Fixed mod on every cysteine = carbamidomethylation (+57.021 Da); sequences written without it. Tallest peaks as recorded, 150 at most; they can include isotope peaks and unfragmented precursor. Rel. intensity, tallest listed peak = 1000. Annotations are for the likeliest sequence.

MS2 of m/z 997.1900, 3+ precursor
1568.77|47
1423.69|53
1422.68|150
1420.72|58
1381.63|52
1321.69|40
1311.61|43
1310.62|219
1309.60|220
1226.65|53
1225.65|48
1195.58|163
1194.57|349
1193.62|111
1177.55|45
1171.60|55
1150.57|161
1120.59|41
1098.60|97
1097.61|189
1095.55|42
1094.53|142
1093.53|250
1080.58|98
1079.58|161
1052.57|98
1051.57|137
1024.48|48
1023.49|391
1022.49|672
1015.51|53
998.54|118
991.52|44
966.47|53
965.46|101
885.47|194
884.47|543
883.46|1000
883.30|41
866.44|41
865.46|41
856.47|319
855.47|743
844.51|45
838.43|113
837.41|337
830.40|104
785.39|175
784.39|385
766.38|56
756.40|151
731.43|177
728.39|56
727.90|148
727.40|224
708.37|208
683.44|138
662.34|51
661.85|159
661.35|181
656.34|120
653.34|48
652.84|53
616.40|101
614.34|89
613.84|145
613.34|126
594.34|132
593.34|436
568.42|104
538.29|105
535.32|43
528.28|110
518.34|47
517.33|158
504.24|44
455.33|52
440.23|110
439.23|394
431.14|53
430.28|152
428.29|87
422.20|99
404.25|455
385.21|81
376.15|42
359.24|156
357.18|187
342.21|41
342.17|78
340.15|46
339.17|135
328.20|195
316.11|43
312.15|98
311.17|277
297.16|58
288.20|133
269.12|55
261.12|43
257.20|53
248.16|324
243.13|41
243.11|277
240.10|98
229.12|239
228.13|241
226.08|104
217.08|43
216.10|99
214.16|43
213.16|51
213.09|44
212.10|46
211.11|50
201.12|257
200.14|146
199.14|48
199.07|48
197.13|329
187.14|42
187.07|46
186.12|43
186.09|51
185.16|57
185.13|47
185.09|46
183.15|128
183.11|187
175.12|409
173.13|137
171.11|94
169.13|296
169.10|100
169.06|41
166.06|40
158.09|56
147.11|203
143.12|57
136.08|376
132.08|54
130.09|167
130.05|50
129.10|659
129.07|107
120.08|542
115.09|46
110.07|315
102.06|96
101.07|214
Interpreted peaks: imm(Q) at 101.07, imm(E) at 102.06, b2²⁺ at 129.10, imm(Y) at 136.08, y1-NH3 at 158.09, y1 at 175.12, b2 at 257.20, y2 at 288.20, int GEE at 316.11, int EVQ-H2O at 339.17, int EVQ at 357.18, y3 at 359.24, int VLDG at 385.21, y4 at 430.28, int DGEE at 431.14, b4 at 455.33, b5 at 568.42, y5 at 593.34, y5 isotope at 594.34, b11²⁺ at 613.34, b11²⁺ isotope at 613.84, b11²⁺ 2nd isotope at 614.34, b6 at 683.44, y6 at 708.37, b13²⁺ at 727.40, b13²⁺ isotope at 727.90, y7 at 837.41, y8 at 965.46, y8 isotope at 966.47, y9 at 1022.49, y9 isotope at 1023.49, y9 2nd isotope at 1024.48, y10 at 1093.53, y10 isotope at 1094.53, b10 at 1097.61, b10 isotope at 1098.60, y11-NH3 at 1177.55, y11 at 1194.57, y11 isotope at 1195.58, y12 at 1309.60, y12 isotope at 1310.62, y12 2nd isotope at 1311.61, y13 at 1422.68, y13 isotope at 1423.69
Shortlist:
#1 KKVVLDGEEVQIDILDTAGQEDYAAIR as its M+1 isotope - 0.90
Formula: C130H214N34O46
Intensity explained: 36%
Precursor neutral mass: 2988.548 Da (M+1 peak)
Residues the ladder does not order: G7-V10, I12-D13

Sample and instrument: Sample species: Homo sapiens. Cleaved with trypsin. Fragmentation was done with HCD.